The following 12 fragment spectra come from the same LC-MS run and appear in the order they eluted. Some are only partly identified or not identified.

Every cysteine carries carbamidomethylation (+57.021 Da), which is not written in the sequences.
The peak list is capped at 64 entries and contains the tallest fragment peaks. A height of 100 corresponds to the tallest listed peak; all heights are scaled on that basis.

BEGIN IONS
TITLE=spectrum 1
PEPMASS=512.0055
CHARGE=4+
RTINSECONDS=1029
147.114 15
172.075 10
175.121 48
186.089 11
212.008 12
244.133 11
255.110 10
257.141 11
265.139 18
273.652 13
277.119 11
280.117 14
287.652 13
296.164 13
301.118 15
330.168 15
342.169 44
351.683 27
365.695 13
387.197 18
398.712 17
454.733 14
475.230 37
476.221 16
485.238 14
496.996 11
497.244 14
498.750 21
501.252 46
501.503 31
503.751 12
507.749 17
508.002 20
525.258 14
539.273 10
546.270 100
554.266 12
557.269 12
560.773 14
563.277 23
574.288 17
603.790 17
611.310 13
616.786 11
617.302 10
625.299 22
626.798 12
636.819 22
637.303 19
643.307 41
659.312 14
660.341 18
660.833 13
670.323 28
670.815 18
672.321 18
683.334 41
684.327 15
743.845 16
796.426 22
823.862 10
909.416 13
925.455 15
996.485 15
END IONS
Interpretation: HQK[Carbamyl]HQAFEAELHANADR (75%); or [Carbamyl]-HQKHQAFEAELHANADR (10%)
Protein's organism: Homo sapiens
Peaks accounted for (top candidate): 175.12 (y1) | 186.09 (int(AN)) | 277.12 (int(FE)) | 287.65 (b4(2+)) | 301.12 (int(NAD)) | 342.17 (y6(2+)) | 351.68 (b5(2+)) | 387.20 (b6(2+)) | 398.71 (y7(2+)) | 475.23 (y4) | 476.22 (int(QAFE)) | 498.75 (y9(2+)) | 507.75 (parent-NH3(4+)) | 508.00 (parent-NH3(4+) 13C) | 525.26 (b8(2+)) | 546.27 (y5) | 554.27 (y10-H2O(2+)) | 557.27 (b4-NH3) | 560.77 (b9(2+)) | 563.28 (y10(2+)) | 574.29 (b4) | 616.79 (b10-NH3(2+)) | 625.30 (b10(2+)) | 636.82 (y11(2+)) | 672.32 (y12(2+)) | 683.33 (y6) | 684.33 (b5-H2O) | 796.43 (y7) | 925.46 (y8) | 996.49 (y9)

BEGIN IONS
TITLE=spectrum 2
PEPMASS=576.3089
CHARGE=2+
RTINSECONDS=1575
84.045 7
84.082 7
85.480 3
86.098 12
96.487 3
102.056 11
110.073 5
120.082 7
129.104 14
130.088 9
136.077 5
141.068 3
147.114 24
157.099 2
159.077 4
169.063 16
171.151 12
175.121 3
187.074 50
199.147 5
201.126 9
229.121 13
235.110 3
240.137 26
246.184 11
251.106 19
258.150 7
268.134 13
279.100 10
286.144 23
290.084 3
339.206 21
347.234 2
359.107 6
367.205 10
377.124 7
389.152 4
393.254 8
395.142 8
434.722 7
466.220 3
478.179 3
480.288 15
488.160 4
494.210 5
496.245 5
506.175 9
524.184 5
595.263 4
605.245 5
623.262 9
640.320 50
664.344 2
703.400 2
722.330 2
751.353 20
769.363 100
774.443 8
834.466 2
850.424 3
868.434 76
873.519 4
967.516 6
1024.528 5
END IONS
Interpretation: DYVADQIVTK (75%)
Peaks accounted for: 84.05 (imm(Q-NH3)) | 84.08 (imm(K-NH3)) | 86.10 (imm(L/I)) | 129.10 (y1-H2O) | 130.09 (y1-NH3) | 136.08 (imm(Y)) | 147.11 (y1) | 251.11 (a2) | 279.10 (b2) | 347.23 (y3) | 703.40 (y6) | 774.44 (y7) | 873.52 (y8)

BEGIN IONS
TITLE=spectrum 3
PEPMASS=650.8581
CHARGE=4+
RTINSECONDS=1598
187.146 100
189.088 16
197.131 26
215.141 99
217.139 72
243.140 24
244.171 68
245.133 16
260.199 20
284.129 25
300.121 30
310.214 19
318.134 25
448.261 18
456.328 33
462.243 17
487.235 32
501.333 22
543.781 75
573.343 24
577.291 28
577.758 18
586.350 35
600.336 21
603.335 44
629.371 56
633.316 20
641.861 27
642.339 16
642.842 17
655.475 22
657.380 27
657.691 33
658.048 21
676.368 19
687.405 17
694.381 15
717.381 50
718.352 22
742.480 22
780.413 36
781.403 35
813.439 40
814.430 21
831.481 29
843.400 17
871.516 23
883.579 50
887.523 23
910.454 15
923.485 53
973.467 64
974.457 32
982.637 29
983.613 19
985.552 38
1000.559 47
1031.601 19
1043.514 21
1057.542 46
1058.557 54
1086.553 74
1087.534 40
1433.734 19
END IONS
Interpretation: MLQEEPVIVKPMPGKPNTQNPPR (60%)
Peaks accounted for: 217.14 (a2) | 245.13 (b2) | 462.24 (y8(2+)) | 603.34 (y11(2+)) | 657.38 (y18(3+)) | 694.38 (y6-H2O) | 717.38 (y13(2+)) | 781.40 (y14(2+)) | 923.49 (y8) | 985.55 (y18(2+)) | 1433.73 (y13)

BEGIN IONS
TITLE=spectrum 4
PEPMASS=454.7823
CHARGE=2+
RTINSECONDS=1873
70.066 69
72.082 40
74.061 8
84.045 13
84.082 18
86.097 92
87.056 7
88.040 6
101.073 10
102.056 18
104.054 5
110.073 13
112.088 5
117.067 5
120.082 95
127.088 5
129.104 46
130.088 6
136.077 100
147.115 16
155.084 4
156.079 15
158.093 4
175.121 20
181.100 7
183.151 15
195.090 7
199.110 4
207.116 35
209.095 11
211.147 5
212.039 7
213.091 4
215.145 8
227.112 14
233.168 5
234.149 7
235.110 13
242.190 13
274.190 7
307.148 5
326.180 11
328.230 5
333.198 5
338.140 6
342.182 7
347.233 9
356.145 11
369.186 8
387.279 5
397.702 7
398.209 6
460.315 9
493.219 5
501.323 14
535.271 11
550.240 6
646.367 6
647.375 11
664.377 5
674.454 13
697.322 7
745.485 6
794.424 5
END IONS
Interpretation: YATIILSK (90%)
Calculated monoisotopic mass: 907.5379 Da; Protein's organism: Homo sapiens
Peaks accounted for: 74.06 (imm(T)) | 84.08 (imm(K-NH3)) | 86.10 (imm(L/I)) | 129.10 (y1-H2O) | 130.09 (y1-NH3) | 136.08 (imm(Y)) | 147.12 (y1) | 207.12 (a2) | 234.15 (y2) | 235.11 (b2) | 347.23 (y3) | 460.32 (y4) | 674.45 (y6) | 745.49 (y7)

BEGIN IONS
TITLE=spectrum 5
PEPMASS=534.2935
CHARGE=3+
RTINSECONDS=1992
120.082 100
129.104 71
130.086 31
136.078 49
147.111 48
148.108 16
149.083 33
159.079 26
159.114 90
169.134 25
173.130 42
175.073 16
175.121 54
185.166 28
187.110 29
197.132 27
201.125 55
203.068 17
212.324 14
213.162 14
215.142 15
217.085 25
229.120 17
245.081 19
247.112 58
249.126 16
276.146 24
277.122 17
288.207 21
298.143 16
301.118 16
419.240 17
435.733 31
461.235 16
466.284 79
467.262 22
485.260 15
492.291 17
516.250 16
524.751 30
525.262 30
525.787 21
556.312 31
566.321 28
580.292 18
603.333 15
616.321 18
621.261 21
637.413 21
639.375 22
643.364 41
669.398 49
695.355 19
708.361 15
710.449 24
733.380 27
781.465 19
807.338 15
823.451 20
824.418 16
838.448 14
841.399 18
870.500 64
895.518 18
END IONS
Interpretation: DSISSQLGPIHPPPR (99%)
Calculated monoisotopic mass: 1599.8369 Da; Protein's organism: Homo sapiens
Peaks accounted for: 175.07 (a2) | 175.12 (y1) | 203.07 (b2) | 298.14 (b3-H2O) | 466.28 (y4) | 492.29 (y9(2+)) | 556.31 (y10(2+)) | 603.33 (y5) | 643.36 (y12(2+)) | 870.50 (y8)

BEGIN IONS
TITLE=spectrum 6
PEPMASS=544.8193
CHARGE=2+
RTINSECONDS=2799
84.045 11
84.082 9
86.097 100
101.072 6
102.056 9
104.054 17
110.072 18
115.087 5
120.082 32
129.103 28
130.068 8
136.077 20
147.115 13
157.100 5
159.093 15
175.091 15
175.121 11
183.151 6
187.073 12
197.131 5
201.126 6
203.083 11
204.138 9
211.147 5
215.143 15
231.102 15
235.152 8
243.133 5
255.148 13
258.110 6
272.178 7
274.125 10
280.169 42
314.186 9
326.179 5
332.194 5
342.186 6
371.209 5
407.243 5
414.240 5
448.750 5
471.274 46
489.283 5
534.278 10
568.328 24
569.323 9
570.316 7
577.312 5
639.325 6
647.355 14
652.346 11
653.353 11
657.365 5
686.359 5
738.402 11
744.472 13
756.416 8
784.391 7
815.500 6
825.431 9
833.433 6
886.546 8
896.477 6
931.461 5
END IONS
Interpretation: MAAASIANIVK (70%)
Peaks accounted for: 84.08 (imm(K-NH3)) | 86.10 (imm(L/I)) | 104.05 (imm(M)) | 129.10 (y1-H2O) | 147.12 (y1) | 175.09 (a2) | 274.13 (b3) | 744.47 (y7) | 815.50 (y8) | 825.43 (b9-H2O) | 886.55 (y9)

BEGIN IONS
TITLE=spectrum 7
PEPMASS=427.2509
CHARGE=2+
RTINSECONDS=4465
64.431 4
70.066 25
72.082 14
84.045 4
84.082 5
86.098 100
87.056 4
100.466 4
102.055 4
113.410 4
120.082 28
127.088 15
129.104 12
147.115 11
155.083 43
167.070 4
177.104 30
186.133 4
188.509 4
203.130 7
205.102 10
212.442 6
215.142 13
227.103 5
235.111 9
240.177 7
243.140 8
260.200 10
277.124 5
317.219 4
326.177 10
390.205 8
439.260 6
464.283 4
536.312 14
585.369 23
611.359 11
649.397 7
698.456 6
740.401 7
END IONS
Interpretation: LEFFGLK (75%); or LEFFGIK (15%)
Peaks accounted for (top candidate): 84.05 (imm(E-H2O)) | 84.08 (imm(K-NH3)) | 86.10 (imm(L/I)) | 102.06 (imm(E)) | 120.08 (imm(F)) | 129.10 (y1-H2O) | 147.12 (y1) | 215.14 (a2) | 243.14 (b2) | 260.20 (y2) | 317.22 (y3) | 390.21 (b3) | 464.28 (y4) | 611.36 (y5) | 740.40 (y6)

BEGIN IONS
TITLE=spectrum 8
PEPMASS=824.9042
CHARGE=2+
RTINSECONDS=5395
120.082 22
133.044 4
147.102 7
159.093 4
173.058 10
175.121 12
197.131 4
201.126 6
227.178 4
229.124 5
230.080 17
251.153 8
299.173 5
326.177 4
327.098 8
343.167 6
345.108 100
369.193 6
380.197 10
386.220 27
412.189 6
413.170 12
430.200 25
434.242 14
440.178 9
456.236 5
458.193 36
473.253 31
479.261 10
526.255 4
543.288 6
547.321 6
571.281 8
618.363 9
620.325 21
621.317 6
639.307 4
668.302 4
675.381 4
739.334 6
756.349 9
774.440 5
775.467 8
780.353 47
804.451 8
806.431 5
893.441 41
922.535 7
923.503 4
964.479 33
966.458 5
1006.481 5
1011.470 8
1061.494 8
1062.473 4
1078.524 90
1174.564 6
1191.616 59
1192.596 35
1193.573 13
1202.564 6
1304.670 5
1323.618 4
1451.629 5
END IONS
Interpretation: DGGDIINALCFSPNR (99%)
Calculated monoisotopic mass: 1647.7675 Da; Protein's organism: Homo sapiens
Peaks accounted for: 120.08 (imm(F)) | 133.04 (imm(C(cam))) | 173.06 (b2) | 175.12 (y1) | 227.18 (int(II)) | 230.08 (b3) | 299.17 (int(INA)) | 327.10 (b4-H2O) | 343.17 (int(GGDI)) | 345.11 (b4) | 369.19 (y3-NH3) | 386.22 (y3) | 430.20 (a5) | 440.18 (b5-H2O) | 458.19 (b5) | 473.25 (y4) | 543.29 (a6) | 571.28 (b6) | 620.33 (y5) | 668.30 (b7-NH3) | 739.33 (b8-NH3) | 780.35 (y6) | 893.44 (y7) | 964.48 (y8) | 1011.47 (b10-H2O) | 1061.49 (y9-NH3) | 1078.52 (y9) | 1191.62 (y10)

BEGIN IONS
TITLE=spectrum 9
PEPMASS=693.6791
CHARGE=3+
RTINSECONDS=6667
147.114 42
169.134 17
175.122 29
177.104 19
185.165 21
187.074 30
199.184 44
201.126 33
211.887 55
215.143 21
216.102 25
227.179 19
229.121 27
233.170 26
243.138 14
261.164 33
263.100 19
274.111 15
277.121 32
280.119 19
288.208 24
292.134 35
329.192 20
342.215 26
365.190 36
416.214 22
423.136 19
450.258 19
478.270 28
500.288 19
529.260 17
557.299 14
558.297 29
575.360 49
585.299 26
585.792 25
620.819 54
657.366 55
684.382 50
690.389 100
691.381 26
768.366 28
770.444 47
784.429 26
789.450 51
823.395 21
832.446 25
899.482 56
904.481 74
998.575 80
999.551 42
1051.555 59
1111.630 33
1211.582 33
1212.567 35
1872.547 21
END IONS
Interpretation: LFYSADAVCFDVDSTVIR with an M+1 precursor (99%)
Calculated monoisotopic mass: 2076.9826 Da; Protein's organism: Homo sapiens
Peaks accounted for: 175.12 (y1) | 233.17 (a2) | 261.16 (b2) | 288.21 (y2) | 423.14 (int(CFD)) | 575.36 (y5) | 690.39 (y6) | 768.37 (b7) | 789.45 (y7) | 904.48 (y8) | 1051.56 (y9) | 1211.58 (y10)

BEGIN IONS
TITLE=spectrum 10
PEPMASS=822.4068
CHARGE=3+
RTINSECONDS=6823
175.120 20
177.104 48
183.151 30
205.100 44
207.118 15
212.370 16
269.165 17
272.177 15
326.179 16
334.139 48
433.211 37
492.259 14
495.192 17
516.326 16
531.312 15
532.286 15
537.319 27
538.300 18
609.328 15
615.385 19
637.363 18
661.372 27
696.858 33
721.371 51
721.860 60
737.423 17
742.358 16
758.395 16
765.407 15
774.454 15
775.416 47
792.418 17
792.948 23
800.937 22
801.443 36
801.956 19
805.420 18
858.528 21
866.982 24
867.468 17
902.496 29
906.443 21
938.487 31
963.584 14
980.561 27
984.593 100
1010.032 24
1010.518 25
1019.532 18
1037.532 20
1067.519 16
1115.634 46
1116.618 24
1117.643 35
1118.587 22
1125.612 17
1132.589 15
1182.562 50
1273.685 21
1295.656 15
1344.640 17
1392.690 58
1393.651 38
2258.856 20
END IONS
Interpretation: SDDESQAMQTVGVHSIVQQLHR (90%)
Calculated monoisotopic mass: 2464.1765 Da; Protein's organism: Homo sapiens
Peaks accounted for: 175.12 (y1) | 637.36 (y11(2+)) | 737.42 (y13(2+)) | 792.95 (y14-NH3(2+)) | 801.44 (y14(2+)) | 866.98 (y15(2+)) | 902.50 (y16(2+)) | 980.56 (y8) | 1010.03 (y18(2+)) | 1117.64 (y9)

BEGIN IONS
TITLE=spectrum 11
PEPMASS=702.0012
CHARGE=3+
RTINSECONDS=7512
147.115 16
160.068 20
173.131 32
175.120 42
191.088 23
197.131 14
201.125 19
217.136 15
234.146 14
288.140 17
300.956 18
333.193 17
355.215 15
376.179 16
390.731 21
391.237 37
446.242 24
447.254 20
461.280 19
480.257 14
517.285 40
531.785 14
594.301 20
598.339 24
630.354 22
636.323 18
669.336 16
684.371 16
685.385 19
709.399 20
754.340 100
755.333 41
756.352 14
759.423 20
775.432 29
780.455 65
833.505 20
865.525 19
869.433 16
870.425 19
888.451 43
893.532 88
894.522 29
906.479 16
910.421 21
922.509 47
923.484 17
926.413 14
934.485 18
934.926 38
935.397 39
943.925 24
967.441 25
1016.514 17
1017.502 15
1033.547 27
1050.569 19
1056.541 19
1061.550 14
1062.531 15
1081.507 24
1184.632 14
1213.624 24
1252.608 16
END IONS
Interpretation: MPFLFCNINNVCNFASR (90%)
Calculated monoisotopic mass: 2102.9489 Da; Protein's organism: Homo sapiens
Peaks accounted for: 175.12 (y1) | 333.19 (y3) | 480.26 (y4) | 594.30 (y5) | 636.32 (b5) | 754.34 (y6) | 967.44 (y8)

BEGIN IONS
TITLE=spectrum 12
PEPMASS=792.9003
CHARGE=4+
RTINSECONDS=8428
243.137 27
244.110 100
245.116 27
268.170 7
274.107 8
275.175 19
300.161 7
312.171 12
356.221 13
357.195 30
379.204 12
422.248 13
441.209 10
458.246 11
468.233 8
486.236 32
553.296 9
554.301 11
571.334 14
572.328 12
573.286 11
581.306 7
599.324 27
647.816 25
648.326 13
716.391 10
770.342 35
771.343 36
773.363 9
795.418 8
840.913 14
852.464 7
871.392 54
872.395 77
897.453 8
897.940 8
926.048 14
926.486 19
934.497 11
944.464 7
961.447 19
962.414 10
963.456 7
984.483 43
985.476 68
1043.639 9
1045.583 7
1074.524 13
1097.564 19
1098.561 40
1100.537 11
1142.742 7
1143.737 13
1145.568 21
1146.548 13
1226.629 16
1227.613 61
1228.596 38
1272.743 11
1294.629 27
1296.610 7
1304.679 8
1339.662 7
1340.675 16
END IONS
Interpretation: LSSTADTPMLAGVSEYELPEDPKWEFPR with an M+3 precursor (20%); or DKPTLVQDSLETTPESNCVEKQHQEQK (15%)
Peaks accounted for (top candidate): 773.36 (b8) | 961.45 (y15(2+)) | 1074.52 (y8) | 1145.57 (b12) | 1226.63 (b13-H2O)

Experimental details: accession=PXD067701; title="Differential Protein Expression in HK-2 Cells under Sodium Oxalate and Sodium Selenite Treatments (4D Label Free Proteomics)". Biological source: Homo sapiens. Sample details: strain: HK-2; material: cells. Peptides were produced with trypsin as the protease. The instrument in this experiment was Q Exactive; ions were fragmented by HCD.